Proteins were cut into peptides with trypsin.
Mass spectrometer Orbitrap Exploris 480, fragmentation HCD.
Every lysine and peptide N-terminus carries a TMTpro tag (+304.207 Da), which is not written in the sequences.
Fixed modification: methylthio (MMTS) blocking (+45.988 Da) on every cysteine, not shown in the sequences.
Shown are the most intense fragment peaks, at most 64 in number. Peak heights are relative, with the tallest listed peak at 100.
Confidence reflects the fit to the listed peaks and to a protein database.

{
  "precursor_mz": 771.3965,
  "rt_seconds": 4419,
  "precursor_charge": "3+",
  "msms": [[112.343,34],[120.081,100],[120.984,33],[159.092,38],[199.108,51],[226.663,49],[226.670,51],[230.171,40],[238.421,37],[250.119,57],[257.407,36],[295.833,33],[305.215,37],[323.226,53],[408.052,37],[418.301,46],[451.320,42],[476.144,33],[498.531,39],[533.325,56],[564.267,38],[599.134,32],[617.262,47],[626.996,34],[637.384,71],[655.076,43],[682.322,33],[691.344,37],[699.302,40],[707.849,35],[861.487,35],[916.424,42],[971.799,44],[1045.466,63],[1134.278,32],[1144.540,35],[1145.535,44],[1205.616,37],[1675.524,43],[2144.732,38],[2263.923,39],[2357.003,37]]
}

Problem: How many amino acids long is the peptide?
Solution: The peptide is 15 residues long.

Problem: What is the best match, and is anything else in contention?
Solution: IDCFSEVPTSVFGEK (99%)

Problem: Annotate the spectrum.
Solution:
ion	m/z
y1	451.320
y3	637.384
b1	418.301
b2	533.325
b3	682.322
b5	916.424
b6	1045.466
b7	1144.540
immonium F	120.081
tag ion	305.215
b7+i	1145.535

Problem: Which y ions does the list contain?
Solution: y1 and y3.

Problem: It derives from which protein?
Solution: Nucleolar protein 56 (NOP56, O00567), residues 382 to 396.

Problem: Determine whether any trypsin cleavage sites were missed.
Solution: Missed cleavages: none.